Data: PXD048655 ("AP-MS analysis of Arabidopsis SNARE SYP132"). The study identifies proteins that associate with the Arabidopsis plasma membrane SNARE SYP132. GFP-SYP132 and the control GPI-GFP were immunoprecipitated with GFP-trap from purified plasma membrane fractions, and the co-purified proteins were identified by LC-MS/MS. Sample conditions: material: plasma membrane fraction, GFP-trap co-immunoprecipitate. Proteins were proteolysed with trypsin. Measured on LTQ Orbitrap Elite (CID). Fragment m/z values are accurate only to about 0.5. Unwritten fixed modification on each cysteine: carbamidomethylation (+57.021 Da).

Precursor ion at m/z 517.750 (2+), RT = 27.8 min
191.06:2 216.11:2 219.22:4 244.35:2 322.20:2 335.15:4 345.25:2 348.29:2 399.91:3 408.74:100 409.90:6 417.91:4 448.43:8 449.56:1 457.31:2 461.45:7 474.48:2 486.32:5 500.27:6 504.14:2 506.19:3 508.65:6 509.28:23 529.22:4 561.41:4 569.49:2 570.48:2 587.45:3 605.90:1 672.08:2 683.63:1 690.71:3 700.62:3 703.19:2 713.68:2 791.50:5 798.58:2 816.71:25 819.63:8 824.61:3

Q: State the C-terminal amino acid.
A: R (arginine).

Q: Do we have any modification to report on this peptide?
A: No, none.

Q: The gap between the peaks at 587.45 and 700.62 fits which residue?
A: Peak-to-peak difference 113.17; matches leucine or isoleucine (L/I), residue mass 113.08.

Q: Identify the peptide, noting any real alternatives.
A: TNEELICR [confident]

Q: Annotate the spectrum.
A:
448.43,y3
819.63,y6
335.15,y2
561.41,y4
690.71,y5
700.62,b6
587.45,b5
570.48,b5-NH3
569.49,b5-H2O
216.11,b2
449.56,y3 M+1

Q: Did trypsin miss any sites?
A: No.

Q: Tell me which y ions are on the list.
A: y2, y3, y4, y5 and y6.

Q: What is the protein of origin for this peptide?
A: [Fructose-bisphosphate aldolase]-lysine N-methyltransferase, chloroplastic (LSMT-L, Q9XI84), residues 385 to 392 (other genes whose proteins hold it: 3).